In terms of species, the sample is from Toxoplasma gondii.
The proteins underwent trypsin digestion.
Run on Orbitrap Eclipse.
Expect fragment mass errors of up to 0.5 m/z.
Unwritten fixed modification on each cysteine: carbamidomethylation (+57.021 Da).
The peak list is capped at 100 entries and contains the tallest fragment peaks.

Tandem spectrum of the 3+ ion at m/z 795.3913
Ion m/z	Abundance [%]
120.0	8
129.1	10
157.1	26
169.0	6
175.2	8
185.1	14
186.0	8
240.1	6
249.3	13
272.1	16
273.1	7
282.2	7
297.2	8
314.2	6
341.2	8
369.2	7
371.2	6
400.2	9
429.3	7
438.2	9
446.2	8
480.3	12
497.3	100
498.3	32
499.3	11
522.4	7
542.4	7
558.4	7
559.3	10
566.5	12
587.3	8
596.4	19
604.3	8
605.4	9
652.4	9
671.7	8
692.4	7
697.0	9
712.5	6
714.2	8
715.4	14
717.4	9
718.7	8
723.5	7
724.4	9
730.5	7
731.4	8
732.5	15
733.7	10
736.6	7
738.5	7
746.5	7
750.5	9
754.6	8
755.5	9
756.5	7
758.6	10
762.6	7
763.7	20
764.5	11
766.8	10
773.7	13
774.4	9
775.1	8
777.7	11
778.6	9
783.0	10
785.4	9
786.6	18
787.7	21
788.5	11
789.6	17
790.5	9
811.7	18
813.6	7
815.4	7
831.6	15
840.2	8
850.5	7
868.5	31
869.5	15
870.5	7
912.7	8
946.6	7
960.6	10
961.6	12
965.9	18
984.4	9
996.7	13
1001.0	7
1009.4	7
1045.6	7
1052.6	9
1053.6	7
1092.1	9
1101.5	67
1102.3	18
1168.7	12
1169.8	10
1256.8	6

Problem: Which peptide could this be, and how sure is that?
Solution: TGLFGQQVEGGEGQQGSQVPPQR (confidence 99%)

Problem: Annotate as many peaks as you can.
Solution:
175.2 y1+
249.3 y4++
400.2 y3+
480.3 y4-NH3+
497.3 y4+
498.3 y4+ isotope
587.3 b6-NH3+
596.4 y5+
604.3 b6+
715.4 b7-NH3+
724.4 y6+
732.5 b7+
777.7 y15++
787.7 b16++
789.6 p-H2O+++
811.7 y7+
813.6 b8-H2O+
831.6 b8+
850.5 y8-H2O+
868.5 y8+
869.5 y8+ isotope
960.6 b9+
996.7 y9+

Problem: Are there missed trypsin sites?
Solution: None were missed.

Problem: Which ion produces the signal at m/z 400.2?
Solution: m/z 400.2 is y3+: the last 3 residues (PQR), charge 1+.

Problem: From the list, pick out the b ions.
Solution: b6, b7, b8, b9 and b16.

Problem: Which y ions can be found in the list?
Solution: y1, y3, y4, y5, y6, y7, y8, y9 and y15.